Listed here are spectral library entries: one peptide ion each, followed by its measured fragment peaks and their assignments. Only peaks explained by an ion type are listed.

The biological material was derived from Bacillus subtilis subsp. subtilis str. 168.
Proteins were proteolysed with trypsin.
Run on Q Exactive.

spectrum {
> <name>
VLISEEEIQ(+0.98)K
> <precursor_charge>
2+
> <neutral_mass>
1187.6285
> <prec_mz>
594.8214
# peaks
185.166(100) "a2",213.161(70) "b2",863.407(66) "y7",976.492(66) "y8",475.170(14) "internal SEEE"
199.182(13) "internal LI-CO",389.240(11) "y3",776.374(10) "y6",201.125(8) "internal IS",1089.577(8) "y9"
647.329(7) "y5",147.114(7) "y1",129.104(6) "y1-H2O",258.148(6) "y2-H2O",276.159(5) "y2"
259.095(5) "internal EE",518.288(4) "y4",173.130(4) "internal IS-CO",372.181(4) "internal EEI",346.127(3) "internal SEE"
130.088(3) "y1-NH3",217.084(3) "internal SE",388.139(2) "internal EEE",215.141(2) "internal EI-CO",243.137(2) "internal EI"
958.474(1) "y8-H2O",459.215(1) "internal ISEE",227.179(1) "internal LI",102.057(1) "Imm-E"
}
Probability correct: 0.99

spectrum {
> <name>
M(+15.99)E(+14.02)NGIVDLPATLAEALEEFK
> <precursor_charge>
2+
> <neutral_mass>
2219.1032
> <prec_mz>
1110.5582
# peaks
1318.691(100) "y12",291.101(33) "b2",1645.864(31) "y15",462.166(30) "b4",547.255(27) "a5"
1546.799(26) "y14",263.107(20) "a2",405.147(17) "b3",285.155(12) "internal NGI",398.167(11) "b4-CH4SO"
736.389(11) "y6",575.251(10) "b5",936.465(9) "y8",789.346(8) "b7",1431.764(7) "y13"
227.102(7) "b2-CH4SO",294.182(7) "y2",558.225(7) "b5-NH3",552.268(6) "y4",865.420(6) "y7"
665.350(6) "y5",1150.589(5) "y10",405.208(4) "y3-H2O",583.306(4) "internal PATLAE",172.071(4) "internal NG"
328.187(3) "internal IVD",147.112(3) "y1",1049.557(2) "y9",341.145(2) "b3-CH4SO",385.211(2) "internal GIVD"
511.247(2) "b5-CH4SO",129.103(2) "y1-H2O"
}
Probability correct: 0.90

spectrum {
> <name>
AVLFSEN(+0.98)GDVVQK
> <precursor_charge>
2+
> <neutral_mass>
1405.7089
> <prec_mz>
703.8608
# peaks
171.114(100) "b2",976.458(80) "y9",284.198(65) "b3",143.119(57) "a2",1123.532(52) "y10"
233.165(38) "internal LF-CO",120.082(35) "Imm-F",147.113(25) "y1",760.389(22) "y7",275.172(14) "y2"
130.087(13) "y1-NH3",889.424(10) "y8",261.160(9) "internal LF",473.307(8) "y4"
}
Probability correct: 0.95

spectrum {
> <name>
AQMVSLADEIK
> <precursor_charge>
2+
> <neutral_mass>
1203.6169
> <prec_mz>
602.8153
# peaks
200.104(100) "b2",1005.535(35) "y9",775.421(31) "y7",183.077(30) "b2-NH3",874.488(15) "y8"
157.134(13) "internal LA-CO",185.128(13) "internal LA",331.143(13) "b3",201.124(7) "internal SL",147.113(6) "y1"
260.198(6) "y2",688.391(6) "y6",129.103(5) "y1-H2O",575.300(5) "y5",172.108(4) "a2"
102.056(3) "Imm-E",104.054(3) "Imm-M"
}
Probability correct: 0.99